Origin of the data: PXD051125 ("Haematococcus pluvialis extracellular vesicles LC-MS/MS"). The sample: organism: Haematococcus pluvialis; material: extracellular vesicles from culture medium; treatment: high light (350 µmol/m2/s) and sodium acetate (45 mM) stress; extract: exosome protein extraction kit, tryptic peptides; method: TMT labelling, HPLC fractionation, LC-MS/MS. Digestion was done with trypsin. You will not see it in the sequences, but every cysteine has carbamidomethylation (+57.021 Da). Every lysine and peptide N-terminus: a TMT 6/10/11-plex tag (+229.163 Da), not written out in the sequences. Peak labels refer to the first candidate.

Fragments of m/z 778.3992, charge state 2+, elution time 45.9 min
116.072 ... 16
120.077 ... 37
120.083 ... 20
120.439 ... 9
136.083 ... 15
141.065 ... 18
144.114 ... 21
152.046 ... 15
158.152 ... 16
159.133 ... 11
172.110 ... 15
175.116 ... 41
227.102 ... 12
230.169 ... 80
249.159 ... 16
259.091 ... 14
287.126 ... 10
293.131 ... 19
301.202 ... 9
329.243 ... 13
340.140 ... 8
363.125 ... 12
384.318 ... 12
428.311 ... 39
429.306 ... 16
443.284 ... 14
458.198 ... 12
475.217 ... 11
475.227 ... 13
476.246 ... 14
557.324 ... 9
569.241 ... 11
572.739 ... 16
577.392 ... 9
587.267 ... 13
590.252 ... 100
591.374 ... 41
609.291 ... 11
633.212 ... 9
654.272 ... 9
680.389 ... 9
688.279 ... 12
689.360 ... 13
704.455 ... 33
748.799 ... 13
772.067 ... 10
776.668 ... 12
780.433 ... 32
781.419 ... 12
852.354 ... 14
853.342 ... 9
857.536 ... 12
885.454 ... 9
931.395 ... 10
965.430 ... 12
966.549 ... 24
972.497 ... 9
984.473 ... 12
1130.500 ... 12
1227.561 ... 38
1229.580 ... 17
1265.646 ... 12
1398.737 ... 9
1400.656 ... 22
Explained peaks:
175.116: y1
475.227: y4
590.252: y5
852.354: y7
965.430: y8
1227.561: y10
329.243: b1
428.311: b2
591.374: b3
704.455: b4
966.549: b6
458.198: y4-17
120.083: F immonium
230.169: whole tag
Top candidate: VVYLFDDNGER
Match probability: 0.99
Alternative assignments: none
PTMs: only the fixed ones
Molecular formula: C67[13C]4H107N16[15N]O22
Neutral mass: 1554.784 Da
Stretches of unproven order: F5-D6, N8-E10